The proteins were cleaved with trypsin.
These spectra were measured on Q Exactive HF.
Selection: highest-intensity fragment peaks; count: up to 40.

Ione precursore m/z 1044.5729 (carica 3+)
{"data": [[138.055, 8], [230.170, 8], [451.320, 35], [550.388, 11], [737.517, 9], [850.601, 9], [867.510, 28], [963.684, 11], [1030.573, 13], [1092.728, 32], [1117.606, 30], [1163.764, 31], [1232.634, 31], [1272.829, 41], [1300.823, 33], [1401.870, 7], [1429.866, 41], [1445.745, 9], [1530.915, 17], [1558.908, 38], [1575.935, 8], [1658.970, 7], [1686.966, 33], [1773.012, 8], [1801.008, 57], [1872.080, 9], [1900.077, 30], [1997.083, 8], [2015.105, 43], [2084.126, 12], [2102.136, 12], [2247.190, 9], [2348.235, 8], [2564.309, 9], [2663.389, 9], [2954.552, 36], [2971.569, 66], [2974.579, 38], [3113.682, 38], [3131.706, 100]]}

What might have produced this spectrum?
[TMTpro]-K[TMTpro]LLEAHEEQNVDSYTESVK[TMTpro]
Confidence: 99%
Alternatives: none

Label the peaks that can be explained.
- 451.320: y1
- 550.388: y2
- 737.517: b1
- 850.601: b2
- 867.510: y5
- 963.684: b3
- 1030.573: y6
- 1092.728: b4
- 1117.606: y7
- 1163.764: b5
- 1232.634: y8
- 1272.829: a6
- 1300.823: b6
- 1401.870: a7
- 1429.866: b7
- 1445.745: y10
- 1530.915: a8
- 1558.908: b8
- 1658.970: a9
- 1686.966: b9
- 1773.012: a10
- 1801.008: b10
- 1872.080: a11
- 1900.077: b11
- 1997.083: b12-H2O
- 2015.105: b12
- 2084.126: b13-H2O
- 2102.136: b13
- 2247.190: b14-H2O
- 2348.235: b15-H2O
- 2564.309: b17-H2O
- 2663.389: b18-H2O
- 3131.706: precursor

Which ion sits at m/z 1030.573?
The ion y6 accounts for m/z 1030.573: the last 6 residues (YTESVK), charge 1+.

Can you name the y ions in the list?
y1, y2, y5, y6, y7, y8 and y10.